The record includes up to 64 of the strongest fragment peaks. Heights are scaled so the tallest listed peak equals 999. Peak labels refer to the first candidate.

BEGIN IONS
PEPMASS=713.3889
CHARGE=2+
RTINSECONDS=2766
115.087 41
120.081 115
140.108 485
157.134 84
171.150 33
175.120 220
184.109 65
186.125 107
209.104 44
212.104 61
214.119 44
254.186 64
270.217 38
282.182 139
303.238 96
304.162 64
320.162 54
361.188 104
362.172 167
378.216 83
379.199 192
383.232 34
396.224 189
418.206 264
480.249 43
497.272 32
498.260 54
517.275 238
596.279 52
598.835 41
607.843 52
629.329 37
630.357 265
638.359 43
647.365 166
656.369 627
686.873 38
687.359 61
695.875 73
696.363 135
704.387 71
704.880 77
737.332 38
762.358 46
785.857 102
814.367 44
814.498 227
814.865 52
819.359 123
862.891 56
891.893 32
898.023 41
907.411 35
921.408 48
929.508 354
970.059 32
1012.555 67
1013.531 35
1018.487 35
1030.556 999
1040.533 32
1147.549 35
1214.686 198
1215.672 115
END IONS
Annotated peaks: y1+ +R = 175.12, y2+ +E = 304.16, y3+ +N = 418.21, y4+ +V = 517.28, y5+ +L = 630.36, y7+ +DK(prop) = 929.51, y8+ +T = 1030.56, y9+ +K(prop) = 1214.69, y9++ = 607.84, y10++ +P = 656.37, b2+ +NP = 212.10, b3+ +K(prop) = 396.22, b4+ +T = 497.27, y8-H2O+ = 1012.56, y8-NH3+ = 1013.53, y9-H2O++ = 598.84, y10-H2O++ = 647.37, b3-H2O+ = 378.22, b3-NH3+ = 379.20, b4-NH3+ = 480.25, a2+ = 184.11, precursor-H2O++ = 704.39, precursor-NH3++ = 704.88, VN-CO internal = 186.13, VN internal = 214.12, PK(prop)-CO internal = 254.19, PK(prop) internal = 282.18, PK(prop)T internal = 383.23, PK(prop)TD internal = 498.26
Candidate: NPK(prop)TDK(prop)LVNER
ID confidence: fairly high, 90%
Theoretical neutral mass: 1424.7623 Da; Precursor error: +0.6 ppm; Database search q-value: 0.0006; Protein's organism: Homo sapiens; Precursor neutral mass: 1424.763 Da

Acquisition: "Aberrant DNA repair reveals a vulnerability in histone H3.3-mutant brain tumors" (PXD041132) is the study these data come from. The specimen is from Homo sapiens. Sample details: strain: U2OS; material: cells (histone gel bands from total extract). Protease used: trypsin. Acquisition: HCD on Q Exactive HF.